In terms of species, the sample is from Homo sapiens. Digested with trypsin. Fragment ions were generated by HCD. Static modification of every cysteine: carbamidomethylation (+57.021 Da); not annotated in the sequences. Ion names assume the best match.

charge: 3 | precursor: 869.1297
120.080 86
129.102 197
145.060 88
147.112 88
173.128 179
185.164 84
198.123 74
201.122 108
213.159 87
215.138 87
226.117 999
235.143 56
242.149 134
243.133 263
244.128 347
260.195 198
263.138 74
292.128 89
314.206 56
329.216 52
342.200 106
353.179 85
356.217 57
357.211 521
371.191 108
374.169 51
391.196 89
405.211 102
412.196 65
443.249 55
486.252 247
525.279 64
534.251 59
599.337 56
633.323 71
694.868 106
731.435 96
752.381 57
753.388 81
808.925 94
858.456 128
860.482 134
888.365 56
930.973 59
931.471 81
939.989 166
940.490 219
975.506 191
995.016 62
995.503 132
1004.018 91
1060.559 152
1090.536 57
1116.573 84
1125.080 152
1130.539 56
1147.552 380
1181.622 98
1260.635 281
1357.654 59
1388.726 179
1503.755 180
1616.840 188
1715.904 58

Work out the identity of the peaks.
129.102 y(1)-H2O+ | 145.060 b(1)+ | 147.112 y(1)+ | 185.164 internal-VL-CO | 213.159 internal-VL | 215.138 internal-LE-CO | 226.117 b(2)-H2O+ | 235.143 internal-YV-CO | 242.149 internal-LQ | 243.133 internal-LE | 244.128 b(2)+ | 260.195 y(2)+ | 263.138 internal-YV | 292.128 internal-QY | 329.216 a(3)+ | 342.200 internal-VLE | 353.179 internal-ELQ-H2O | 356.217 internal-LEL | 357.211 b(3)+ | 371.191 internal-ELQ | 391.196 internal-QYV | 405.211 internal-LQY | 486.252 b(4)+ | 534.251 internal-ELQY | 599.337 b(5)+ | 694.868 y(12)++ | 731.435 y(6)+ | 752.381 y(13)++ | 808.925 y(14)++ | 858.456 y(15)++ | 860.482 y(7)+ | 931.471 y(16)-NH3++ | 939.989 y(16)++ | 940.490 y(16)++ iso1 | 975.506 y(8)+ | 995.016 y(17)-H2O++ | 995.503 y(17)-NH3++ | 1004.018 y(17)++ | 1060.559 y(18)++ | 1090.536 y(9)+ | 1116.573 y(19)-NH3++ | 1125.080 y(19)++ | 1147.552 y(10)+ | 1181.622 y(20)++ | 1260.635 y(11)+ | 1388.726 y(12)+ | 1503.755 y(13)+ | 1616.840 y(14)+ | 1715.904 y(15)+

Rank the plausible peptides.
(+43.01)-TVLELQYVLDKLGDDEVRTDLK
Probability correct: 0.99
Competing matches: none

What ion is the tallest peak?
m/z 226.117 is assigned as b(2)-H2O+, that is, the first 2 residues (TV), charge 1+ after loss of water.

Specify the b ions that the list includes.
b1, b2, b3, b4 and b5.

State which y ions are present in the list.
y1, y2, y6, y7, y8, y9, y10, y11, y12, y13, y14, y15, y16, y17, y18, y19 and y20.

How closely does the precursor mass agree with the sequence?
Against the calculated m/z of 869.1288, the error is +1.0 ppm.